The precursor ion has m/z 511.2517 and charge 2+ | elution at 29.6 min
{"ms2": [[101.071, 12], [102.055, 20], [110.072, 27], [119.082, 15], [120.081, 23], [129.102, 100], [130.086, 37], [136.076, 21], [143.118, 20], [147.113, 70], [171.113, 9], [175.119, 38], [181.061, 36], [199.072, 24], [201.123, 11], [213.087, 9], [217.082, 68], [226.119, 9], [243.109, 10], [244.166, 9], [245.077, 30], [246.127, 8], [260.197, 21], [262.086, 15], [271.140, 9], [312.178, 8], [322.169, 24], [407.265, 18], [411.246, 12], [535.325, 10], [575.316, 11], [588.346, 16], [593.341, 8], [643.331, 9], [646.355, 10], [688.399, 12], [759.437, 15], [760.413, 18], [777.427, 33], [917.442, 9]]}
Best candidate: DENQQFLK
How sure: near certain
PTMs: none; Formula: C44H68N12O16; Monoisotopic mass: 1020.4876 Da; Backbone bonds with an ion: 5 of 7; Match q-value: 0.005
Peak identities: imm. Q at 101.071, imm. E at 102.055, imm. F at 120.081, y1-H2O+ at 129.102, y1-NH3+ at 130.086, y1+ at 147.113, a2+ at 217.082, b2+ at 245.077, y2+ at 260.197, y3+ at 407.265, y4+ at 535.325, y5-NH3+ at 646.355, y6+ at 777.427

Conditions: Sample source (organism): Mus musculus. Recorded for this sample: strain: T. gondii ME49 expressing GFP and luciferase; material: bone marrow-derived dendritic cells; treatment: Toxoplasma gondii infection; time: 2 h post-infection. Enzyme used for proteolysis: trypsin. Peptides were fragmented with HCD and the spectra were recorded on Q Exactive HF.